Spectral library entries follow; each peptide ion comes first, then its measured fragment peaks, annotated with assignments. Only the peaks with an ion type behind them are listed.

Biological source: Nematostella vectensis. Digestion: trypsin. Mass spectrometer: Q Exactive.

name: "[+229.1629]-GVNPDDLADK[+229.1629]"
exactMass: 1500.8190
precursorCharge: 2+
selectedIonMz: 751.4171
Mz: [230.170,259.196,287.191,358.264,376.275,386.259,491.301,500.302,562.338,597.353,675.422,712.380,790.448,827.407,905.479,940.491,1002.527,1011.527,1099.537,1109.535,1116.569,1126.556]
ab: [100,4,21,21,64,24,13,44,12,4,29,21,19,38,4,8,27,8,4,3,11,22]
assignment: ["whole tag","a1","b1","a2","y1","b2","y2","b3","y3","b4","y4","b5","y5","b6","y6","b7","y7","b8","y8-17","b9-17","y8","b9"]
Confidence: near certain, 99%

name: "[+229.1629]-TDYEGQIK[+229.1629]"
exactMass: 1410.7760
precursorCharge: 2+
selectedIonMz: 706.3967
Mz: [101.071,136.075,230.170,303.223,331.217,376.275,446.244,489.359,581.312,609.307,617.414,674.438,710.353,738.349,795.371,803.481,895.431,923.427,966.543,1008.514,1036.512,1081.570]
ab: [4,5,100,6,14,49,58,17,4,12,6,27,9,28,11,9,12,39,30,5,20,12]
assignment: ["imm. Q","imm. Y","whole tag","a1","b1","y1","b2","y2","a3","b3","y3","y4","a4","b4","b5","y5","a6","b6","y6","a7","b7","y7"]
Confidence: near certain, 99%

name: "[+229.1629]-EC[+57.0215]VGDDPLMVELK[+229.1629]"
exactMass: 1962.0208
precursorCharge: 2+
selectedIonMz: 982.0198
Mz: [102.055,211.144,230.170,331.217,359.212,376.275,489.359,491.248,519.244,590.316,618.315,618.401,675.336,717.474,790.358,848.513,905.385,973.010,1058.646,1115.520,1173.670,1246.562,1345.736,1474.666,1587.748]
ab: [7,5,76,17,22,41,30,11,27,13,8,26,5,15,43,15,100,10,64,18,12,11,6,11,5]
assignment: ["imm. E","int. PL","whole tag","a1","b1","y1","y2","a2","b2","a3","b3","y3","b4","y4","b5","y5","b6","precursor-18^2","y7","b8","y8","b9","y10","b11","b12"]
Confidence: near certain, 99%

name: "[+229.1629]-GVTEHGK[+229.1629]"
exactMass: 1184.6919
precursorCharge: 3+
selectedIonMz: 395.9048
Mz: [102.055,110.071,195.087,230.169,249.097,267.108,341.196,358.264,368.202,376.274,386.259,433.296,459.311,469.295,487.306,570.354,588.353,598.338,616.348,725.411,753.406,800.442]
ab: [9,100,2,22,2,2,2,6,1,12,14,67,3,9,16,31,14,4,28,2,5,2]
assignment: ["imm. E","imm. H","int. HG","whole tag","int. EH-18","int. EH","y4-18^2","a2","b5-18^2","y1","b2","y2","a3","b3-18","b3","y3","a4","b4-18","b4","a5","b5","y5"]
Confidence: near certain, 98%

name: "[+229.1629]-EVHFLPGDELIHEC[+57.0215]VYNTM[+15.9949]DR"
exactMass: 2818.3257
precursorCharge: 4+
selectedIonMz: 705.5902
Mz: [110.071,111.073,120.081,136.075,155.081,158.092,173.055,175.118,230.169,243.133,245.076,251.149,267.108,270.107,302.097,331.216,358.159,359.211,399.149,415.180,430.285,458.279,512.233,567.343,588.271,595.338,625.316,652.270,714.411,742.406,751.334,815.332,827.493,850.403,855.489,1010.432,1074.429,1139.474,1203.471,1276.533,1340.533,1389.613,1803.790,1867.785,1900.840,1964.842]
ab: [35,2,58,2,2,1,1,12,3,2,2,2,2,10,3,2,1,8,10,2,3,23,10,30,2,100,4,2,10,26,5,4,3,3,8,7,3,8,3,14,6,4,1,2,5,3]
assignment: ["imm. H","imm. H iso1","imm. F","imm. Y","int. PG","y1-17","int. GD","y1","whole tag","int. EL","int. DE","int. IH","int. HE","int. PGD","int. GDE","a1","int. DEL","b1","int. PGDE","int. GDEL","a2","b2","int. PGDEL","a3","y5-64","b3","int. PGDELI","y5","a4","b4","y6-64","y6","a5","y7-64","b5","y8-64","y8","y9-64","y9","y10-64","y10","y11-64","y15-64","y15","y16-64","y16"]
Confidence: near certain, 99%